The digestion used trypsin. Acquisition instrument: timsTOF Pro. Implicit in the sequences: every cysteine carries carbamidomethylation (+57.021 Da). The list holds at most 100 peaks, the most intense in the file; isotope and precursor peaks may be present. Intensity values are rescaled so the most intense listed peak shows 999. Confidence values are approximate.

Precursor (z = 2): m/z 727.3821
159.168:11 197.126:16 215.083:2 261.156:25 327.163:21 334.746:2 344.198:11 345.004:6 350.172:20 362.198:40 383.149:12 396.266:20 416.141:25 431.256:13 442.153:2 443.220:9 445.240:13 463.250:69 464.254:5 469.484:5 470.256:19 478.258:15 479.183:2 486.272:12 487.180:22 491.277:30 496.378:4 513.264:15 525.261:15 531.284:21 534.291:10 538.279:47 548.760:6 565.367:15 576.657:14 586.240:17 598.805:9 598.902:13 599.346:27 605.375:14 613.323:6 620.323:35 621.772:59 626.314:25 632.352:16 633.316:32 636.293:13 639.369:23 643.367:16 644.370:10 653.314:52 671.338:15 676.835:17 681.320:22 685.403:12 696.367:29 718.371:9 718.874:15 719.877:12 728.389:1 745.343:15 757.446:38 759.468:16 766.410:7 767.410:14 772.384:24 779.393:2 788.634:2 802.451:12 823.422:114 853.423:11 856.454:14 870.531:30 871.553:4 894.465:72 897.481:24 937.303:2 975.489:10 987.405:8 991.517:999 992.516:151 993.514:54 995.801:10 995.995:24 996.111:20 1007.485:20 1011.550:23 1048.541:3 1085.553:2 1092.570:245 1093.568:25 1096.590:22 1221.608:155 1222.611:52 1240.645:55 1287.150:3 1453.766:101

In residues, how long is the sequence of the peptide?
13 residues.

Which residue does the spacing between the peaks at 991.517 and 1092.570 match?
It works out to 101.053, which fits threonine (T) (residue mass 101.048).

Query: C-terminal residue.
Arginine [R].

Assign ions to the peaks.
653.314: y5 | 766.410: y6 | 823.422: y7 | 894.465: y8 | 991.517: y9 | 1092.570: y10 | 620.323: y11^2+ | 463.250: b4 | 636.293: y5-NH3 | 538.279: y10-NH3^2+ | 1221.608: y11-H2O | 197.126: b2-H2O | 344.198: b3-H2O | 445.240: b4-H2O | 613.323: b6-H2O | 1011.550: b10-H2O | 718.371: precursor-H2O^2+ | 718.874: precursor-NH3^2+ | 1453.766: precursor | 327.163: internal-TPAG | 464.254: b4 M+1 | 992.516: y9 M+1 | 993.514: y9 M+2 | 1093.568: y10 M+1 | 1222.611: y11-H2O M+1

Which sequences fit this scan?
TLFTPAGIDIYSR (high)

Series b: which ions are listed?
b4.

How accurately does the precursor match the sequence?
Theoretical m/z = 727.3879, thus error = -8.0 ppm.

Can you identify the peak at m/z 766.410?
You are looking at y6 at m/z 766.410, which corresponds to the last 6 residues (IDIYSR), charge 1+.

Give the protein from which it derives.
Uncharacterized protein (PDIGIT_LOCUS14004, A0A9W4XQR5), residues 149 to 161.